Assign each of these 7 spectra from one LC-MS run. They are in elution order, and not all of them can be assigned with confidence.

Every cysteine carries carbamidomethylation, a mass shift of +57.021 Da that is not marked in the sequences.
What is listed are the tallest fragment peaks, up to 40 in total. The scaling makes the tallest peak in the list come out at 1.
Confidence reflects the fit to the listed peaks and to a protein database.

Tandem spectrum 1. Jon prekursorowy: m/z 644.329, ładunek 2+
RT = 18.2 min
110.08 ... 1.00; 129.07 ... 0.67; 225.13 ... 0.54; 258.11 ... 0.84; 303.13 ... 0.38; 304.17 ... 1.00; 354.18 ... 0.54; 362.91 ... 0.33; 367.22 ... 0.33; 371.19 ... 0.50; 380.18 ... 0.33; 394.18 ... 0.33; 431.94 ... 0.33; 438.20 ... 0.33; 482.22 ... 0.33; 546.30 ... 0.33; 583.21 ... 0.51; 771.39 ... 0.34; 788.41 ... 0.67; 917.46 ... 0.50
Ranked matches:
  QEIENKIEER | probable
Molecular formula: C53H90N16O21
Calculated mass: 1286.6466 Da
Explained intensity: 28%
Cleavages seen: 3 of 9
What each peak is:
ion	m/z
b2	258.11
b3	371.19
b4-H2O	482.22
y4	546.30
y6-NH3	771.39
y7	917.46

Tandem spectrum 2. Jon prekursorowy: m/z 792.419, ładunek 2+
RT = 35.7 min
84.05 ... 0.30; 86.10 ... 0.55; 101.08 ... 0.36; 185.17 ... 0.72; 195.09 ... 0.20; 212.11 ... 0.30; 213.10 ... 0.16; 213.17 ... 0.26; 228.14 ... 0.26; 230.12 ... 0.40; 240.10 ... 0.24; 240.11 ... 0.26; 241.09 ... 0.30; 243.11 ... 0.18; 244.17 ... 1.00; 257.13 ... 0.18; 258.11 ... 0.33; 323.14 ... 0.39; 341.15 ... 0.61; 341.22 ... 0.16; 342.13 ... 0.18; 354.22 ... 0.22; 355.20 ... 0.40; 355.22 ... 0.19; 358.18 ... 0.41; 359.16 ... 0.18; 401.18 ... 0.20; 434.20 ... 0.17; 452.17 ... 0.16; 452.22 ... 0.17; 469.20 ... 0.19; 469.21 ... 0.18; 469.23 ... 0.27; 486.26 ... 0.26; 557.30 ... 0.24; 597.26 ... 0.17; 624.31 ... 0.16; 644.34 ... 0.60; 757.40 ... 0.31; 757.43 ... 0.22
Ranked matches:
  IVQETQQLSANQPK | probable
Molecular formula: C67H114N20O24
Calculated mass: 1582.8315 Da
Explained intensity: 18%
Cleavages seen: 5 of 13
What each peak is:
ion	m/z
b3	341.22
y3-NH3	355.20
y4-NH3	469.23
y4	486.26
y5	557.30
y6	644.34
y7	757.43

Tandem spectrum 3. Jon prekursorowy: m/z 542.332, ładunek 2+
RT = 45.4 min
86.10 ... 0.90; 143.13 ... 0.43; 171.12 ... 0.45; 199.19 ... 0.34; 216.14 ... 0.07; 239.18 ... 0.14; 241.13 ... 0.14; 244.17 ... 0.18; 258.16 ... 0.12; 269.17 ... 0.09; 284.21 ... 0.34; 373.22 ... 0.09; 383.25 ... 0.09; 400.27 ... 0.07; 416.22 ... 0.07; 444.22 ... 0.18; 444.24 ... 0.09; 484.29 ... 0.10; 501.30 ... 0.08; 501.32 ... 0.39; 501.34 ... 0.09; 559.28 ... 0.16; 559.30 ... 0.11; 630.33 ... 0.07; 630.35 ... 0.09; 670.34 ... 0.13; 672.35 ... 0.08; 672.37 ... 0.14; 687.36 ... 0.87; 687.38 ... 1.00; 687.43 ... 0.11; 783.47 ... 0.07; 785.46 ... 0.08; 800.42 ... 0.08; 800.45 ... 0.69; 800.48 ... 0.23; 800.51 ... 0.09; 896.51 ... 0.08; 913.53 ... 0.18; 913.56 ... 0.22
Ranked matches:
  GILIGETRPK | secure
Molecular formula: C48H86N14O14
Calculated mass: 1082.6448 Da
Explained intensity: 33%
Cleavages seen: 6 of 9
What each peak is:
ion	m/z
y3	400.27
internal GETR	444.22
y4-NH3	484.29
y4	501.32
y5	630.35
y6-NH3	670.34
y6	687.38
y7	800.45
y8-NH3	896.51
y8	913.53

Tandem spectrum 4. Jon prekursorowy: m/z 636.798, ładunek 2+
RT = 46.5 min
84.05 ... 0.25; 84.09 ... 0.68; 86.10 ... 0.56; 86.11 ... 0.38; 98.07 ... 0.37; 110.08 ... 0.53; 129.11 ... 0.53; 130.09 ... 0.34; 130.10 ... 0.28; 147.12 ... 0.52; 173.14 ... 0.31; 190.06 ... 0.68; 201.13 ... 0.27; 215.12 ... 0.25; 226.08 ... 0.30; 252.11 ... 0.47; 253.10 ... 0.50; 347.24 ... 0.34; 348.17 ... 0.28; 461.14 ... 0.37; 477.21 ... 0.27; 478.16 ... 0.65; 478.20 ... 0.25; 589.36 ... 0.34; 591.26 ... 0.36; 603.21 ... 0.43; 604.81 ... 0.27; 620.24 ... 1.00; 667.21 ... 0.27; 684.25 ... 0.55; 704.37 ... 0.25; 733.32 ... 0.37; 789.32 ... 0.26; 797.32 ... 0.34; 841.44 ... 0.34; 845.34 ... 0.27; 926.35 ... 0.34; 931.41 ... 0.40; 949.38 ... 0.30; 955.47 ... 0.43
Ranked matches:
  (+42.01)-M(+15.99)QNHDLESIK | probable
Molecular formula: C52H85N15O20S
Calculated mass: 1271.5816 Da
Explained intensity: 23%
Cleavages seen: 4 of 9
What each peak is:
ion	m/z
y5	589.36
b5-CH4SO	620.24
b5-NH3	667.21
b5	684.25
b6-CH4SO	733.32
b6	797.32
y7	841.44
y8	955.47

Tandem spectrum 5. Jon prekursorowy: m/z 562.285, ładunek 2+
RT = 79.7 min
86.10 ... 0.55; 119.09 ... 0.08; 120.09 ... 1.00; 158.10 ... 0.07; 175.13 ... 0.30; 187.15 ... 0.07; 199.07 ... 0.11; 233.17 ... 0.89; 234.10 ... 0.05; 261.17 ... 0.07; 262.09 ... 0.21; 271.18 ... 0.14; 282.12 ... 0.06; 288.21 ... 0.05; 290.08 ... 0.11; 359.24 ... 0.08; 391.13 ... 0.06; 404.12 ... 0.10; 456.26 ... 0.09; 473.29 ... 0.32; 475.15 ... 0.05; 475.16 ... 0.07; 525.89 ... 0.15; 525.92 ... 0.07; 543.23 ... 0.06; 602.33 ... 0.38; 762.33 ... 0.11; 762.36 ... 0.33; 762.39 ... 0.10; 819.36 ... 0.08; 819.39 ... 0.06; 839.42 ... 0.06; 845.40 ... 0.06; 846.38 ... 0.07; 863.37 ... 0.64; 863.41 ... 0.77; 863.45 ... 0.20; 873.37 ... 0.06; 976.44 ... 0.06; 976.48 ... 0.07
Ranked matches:
  FITCENALR | secure
Molecular formula: C48H78N14O15S
Calculated mass: 1122.5492 Da
Explained intensity: 31%
Cleavages seen: 7 of 8
What each peak is:
ion	m/z
y2-NH3	271.18
y2	288.21
y3	359.24
internal CEN	404.12
y4-NH3	456.26
y4	473.29
y5	602.33
y6	762.36
y7-H2O	845.40
y7-NH3	846.38
y7	863.41
y8	976.48

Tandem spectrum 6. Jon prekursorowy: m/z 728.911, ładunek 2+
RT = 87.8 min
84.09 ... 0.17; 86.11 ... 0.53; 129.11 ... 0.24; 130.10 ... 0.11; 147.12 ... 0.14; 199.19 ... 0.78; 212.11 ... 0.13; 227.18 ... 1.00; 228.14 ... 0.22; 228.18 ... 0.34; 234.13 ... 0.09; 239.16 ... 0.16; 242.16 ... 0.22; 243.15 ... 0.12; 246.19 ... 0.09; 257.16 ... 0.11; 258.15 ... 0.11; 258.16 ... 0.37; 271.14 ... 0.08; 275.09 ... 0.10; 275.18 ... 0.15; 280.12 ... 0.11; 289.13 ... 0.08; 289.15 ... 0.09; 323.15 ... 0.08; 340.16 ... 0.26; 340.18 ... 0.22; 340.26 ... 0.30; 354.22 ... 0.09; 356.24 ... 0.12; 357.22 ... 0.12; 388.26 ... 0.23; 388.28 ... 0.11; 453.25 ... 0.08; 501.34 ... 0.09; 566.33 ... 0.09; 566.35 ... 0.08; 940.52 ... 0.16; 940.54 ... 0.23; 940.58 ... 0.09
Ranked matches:
  LDCKPNQLLEVK | uncertain
What each peak is:
ion	m/z
y2	246.19
y3-H2O	357.22
y8	940.54

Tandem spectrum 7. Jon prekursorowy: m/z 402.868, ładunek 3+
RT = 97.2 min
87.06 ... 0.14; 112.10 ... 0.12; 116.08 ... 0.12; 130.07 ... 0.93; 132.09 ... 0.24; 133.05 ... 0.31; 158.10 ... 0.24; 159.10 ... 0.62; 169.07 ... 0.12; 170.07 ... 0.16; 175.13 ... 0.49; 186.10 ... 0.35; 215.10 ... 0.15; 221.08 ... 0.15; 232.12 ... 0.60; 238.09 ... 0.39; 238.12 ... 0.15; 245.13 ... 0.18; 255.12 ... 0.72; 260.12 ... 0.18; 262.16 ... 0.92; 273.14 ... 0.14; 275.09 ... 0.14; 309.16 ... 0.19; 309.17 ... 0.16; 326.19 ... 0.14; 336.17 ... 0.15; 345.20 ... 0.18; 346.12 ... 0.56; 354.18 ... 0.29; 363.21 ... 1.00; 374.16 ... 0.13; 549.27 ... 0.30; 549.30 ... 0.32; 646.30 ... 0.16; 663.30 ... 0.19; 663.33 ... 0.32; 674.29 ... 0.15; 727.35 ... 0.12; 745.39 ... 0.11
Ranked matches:
  ANCVVNWTSR | probable
Molecular formula: C50H79N17O16S
Calculated mass: 1205.5611 Da
Explained intensity: 19%
Cleavages seen: 4 of 9
What each peak is:
ion	m/z
b3	346.12
y3	363.21
y4	549.27
y5-NH3	646.30
y5	663.33

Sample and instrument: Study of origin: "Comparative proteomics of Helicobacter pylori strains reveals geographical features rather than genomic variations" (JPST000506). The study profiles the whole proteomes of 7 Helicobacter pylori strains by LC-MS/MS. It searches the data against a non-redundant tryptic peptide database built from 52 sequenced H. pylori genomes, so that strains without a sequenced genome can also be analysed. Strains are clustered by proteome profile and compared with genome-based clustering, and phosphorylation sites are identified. Proteins were cut into peptides with trypsin.